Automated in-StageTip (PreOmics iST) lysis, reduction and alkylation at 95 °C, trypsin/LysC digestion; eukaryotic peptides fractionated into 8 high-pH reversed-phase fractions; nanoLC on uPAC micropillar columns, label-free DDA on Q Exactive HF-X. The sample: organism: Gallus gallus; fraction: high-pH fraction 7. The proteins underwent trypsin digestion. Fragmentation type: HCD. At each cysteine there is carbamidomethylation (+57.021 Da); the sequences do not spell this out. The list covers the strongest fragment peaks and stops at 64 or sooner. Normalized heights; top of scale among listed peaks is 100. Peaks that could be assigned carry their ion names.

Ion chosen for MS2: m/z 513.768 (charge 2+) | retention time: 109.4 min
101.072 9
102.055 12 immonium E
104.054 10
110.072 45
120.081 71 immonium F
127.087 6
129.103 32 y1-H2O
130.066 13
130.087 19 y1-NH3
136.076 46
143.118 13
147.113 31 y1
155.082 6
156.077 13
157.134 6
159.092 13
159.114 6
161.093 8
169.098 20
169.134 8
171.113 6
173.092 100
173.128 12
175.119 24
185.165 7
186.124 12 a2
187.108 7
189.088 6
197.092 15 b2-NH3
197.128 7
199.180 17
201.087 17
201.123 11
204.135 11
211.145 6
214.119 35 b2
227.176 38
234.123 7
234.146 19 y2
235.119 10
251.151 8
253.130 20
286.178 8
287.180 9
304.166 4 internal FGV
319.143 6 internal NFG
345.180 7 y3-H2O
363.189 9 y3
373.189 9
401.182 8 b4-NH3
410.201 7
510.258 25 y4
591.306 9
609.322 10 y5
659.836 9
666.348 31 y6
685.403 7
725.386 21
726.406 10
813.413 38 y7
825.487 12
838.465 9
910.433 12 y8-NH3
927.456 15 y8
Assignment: VNFGVFESK
Posterior probability: 0.99
Molecular formula: C48H71N11O14
Cleavages seen: 8 of 8
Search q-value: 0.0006
Observed mass: 1025.521 Da
Stretches of unproven order: none